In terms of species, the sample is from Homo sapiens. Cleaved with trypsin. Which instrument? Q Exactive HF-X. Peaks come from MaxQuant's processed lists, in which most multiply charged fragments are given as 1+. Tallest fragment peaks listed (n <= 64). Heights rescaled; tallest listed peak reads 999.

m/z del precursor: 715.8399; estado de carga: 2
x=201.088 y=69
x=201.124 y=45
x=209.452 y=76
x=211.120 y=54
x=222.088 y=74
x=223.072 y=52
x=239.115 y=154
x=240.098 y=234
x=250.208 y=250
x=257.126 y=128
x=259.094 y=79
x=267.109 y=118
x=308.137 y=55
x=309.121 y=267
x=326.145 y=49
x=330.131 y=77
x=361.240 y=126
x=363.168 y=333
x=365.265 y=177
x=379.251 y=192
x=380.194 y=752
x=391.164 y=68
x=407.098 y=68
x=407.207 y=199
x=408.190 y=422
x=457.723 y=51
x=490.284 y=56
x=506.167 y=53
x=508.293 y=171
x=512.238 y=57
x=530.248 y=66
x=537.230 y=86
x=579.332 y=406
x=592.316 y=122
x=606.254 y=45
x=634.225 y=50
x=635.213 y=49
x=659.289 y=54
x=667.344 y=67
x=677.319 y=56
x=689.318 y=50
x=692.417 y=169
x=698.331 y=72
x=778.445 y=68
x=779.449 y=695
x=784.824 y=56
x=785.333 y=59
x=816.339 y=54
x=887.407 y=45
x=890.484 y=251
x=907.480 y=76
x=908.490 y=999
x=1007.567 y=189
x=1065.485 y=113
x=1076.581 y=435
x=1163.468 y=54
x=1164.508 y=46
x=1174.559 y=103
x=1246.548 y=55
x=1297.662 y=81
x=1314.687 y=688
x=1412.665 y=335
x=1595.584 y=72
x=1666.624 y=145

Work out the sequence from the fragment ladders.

With m/z 715.8399 and charge 2+, the precursor has a neutral mass of 1429.665 Da.

Reading from the C-terminal end, the y series starts at water plus a proton (19.018):
y 250.208: +231.190 = a gap, not read here
y 379.251: +129.043 = E
y 508.293: +129.042 = E
y 579.332: +71.039 = A
y 692.417: +113.085 = L/I
y 779.449: +87.032 = S
y 908.490: +129.041 = E
y 1007.567: +99.077 = V
y 1174.559: +166.992 = S(+79.97)
Whole peptide (MH+) minus the last y ion: 256.11 = a mass that would fit Q + Q

These steps get as far as <256.11>S(ph)VESLAEE<231.190>, leaving the gaps open. I and L are not distinguished.

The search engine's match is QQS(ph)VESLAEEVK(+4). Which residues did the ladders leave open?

256.11: QQ, 256.117 by calculation
231.190: VK(+4), 231.188 by calculation
Whole peptide: calculated 1429.664 Da, measured 1429.665.

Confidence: 0.99
Ions assigned:
internal-AE: 201.088
internal-SL: 201.124
b2-H2O: 239.115
b2-NH3: 240.098
y2: 250.208
b2: 257.126
internal-EE: 259.094
b3-H3PO4: 326.145
internal-AEE: 330.131
y3-H2O: 361.240
y3: 379.251
b3-NH3: 407.098
y4-H2O: 490.284
b4-NH3: 506.167
y4: 508.293
y5: 579.332
b5-H2O: 634.225
b5-NH3: 635.213
y6: 692.417
y7: 779.449
y8-H2O: 890.484
y8: 908.490
y9: 1007.567
y10-H3PO4: 1076.581
b10-H2O: 1163.468
y10: 1174.559